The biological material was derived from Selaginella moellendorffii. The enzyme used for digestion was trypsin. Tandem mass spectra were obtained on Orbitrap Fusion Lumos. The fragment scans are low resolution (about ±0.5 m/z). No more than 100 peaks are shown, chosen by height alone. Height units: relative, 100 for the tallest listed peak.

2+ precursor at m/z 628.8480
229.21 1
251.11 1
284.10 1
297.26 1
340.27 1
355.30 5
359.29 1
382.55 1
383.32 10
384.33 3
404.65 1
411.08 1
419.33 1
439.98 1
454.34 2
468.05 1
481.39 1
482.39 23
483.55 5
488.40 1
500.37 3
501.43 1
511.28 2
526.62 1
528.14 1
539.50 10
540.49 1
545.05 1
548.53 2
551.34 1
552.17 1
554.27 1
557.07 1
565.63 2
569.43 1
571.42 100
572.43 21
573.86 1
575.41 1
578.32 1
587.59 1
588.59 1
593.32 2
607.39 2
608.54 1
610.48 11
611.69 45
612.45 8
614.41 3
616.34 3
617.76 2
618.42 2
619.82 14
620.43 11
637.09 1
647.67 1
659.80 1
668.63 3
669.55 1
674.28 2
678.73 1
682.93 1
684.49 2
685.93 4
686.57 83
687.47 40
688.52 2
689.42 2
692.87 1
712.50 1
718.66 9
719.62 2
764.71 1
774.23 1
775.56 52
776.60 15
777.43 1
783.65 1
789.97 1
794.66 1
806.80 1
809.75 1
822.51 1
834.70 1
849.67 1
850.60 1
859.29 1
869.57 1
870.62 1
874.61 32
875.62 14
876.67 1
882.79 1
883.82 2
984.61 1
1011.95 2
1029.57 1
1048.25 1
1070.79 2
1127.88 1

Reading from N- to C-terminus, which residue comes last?
Leucine or isoleucine, written L/I.

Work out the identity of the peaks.
355.30	a4
383.32	b4
384.33	b4 M+1
454.34	a5
482.39	b5
483.55	b5 M+1
539.50	b6
540.49	b6 M+1
571.42	y5
572.43	y5 M+1
619.82	p-H2O 2+
668.63	b7-H2O
669.55	b7-H2O M+1
686.57	b7
687.47	b7 M+1
718.66	y6
719.62	y6 M+1
775.56	y7
776.60	y7 M+1
874.61	y8
875.62	y8 M+1

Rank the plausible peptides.
1) VSPVVGFPVENL [very strong]